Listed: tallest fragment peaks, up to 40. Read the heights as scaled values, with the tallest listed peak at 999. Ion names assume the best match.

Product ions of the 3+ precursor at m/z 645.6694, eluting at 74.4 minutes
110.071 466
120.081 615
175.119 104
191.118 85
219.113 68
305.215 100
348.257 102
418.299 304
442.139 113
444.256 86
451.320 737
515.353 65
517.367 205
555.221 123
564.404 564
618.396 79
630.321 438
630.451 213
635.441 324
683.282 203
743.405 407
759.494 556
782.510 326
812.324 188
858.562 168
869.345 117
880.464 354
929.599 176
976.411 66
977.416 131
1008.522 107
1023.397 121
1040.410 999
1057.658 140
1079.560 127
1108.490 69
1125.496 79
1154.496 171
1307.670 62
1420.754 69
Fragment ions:
immonium H 110.071
immonium F 120.081
int. FA-CO 191.118
int. FA 219.113
whole tag 305.215
b_3 442.139
y_1 451.320
b_4 555.221
y_2 564.404
y_3 635.441
b_5 683.282
y_4 782.510
b_6 812.324
b_7 869.345
b_9-CH4SO 976.411
b_9 1040.410
Best hit: [Acetyl]-M[Oxidation]DHLQEGNGIFALK[TMTpro] (almost certain)
Chemical formula: C79[13C]7H136N20[15N]2O26S; Calculated mass: 1933.9892 Da; Bonds covered: 10 of 13; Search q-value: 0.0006; From protein: Serpin B6 (Serpinb6a, A0ABK0LM84); Protein's organism: Rattus norvegicus; Order not fixed by the main ion series: M1-H3, N8-G9

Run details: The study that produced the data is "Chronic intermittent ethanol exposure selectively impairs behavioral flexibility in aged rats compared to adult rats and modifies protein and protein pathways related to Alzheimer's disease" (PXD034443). The sample is from Rattus norvegicus. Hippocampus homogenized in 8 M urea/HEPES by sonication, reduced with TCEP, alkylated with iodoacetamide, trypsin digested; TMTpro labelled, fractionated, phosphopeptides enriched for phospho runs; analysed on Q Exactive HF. Experimental condition: material: hippocampus; time: aged (70 weeks old at start); tmt mix: ethanol gavage and water gavage rats; fraction: 21. The proteins underwent trypsin digestion. Instrument used: Q Exactive HF.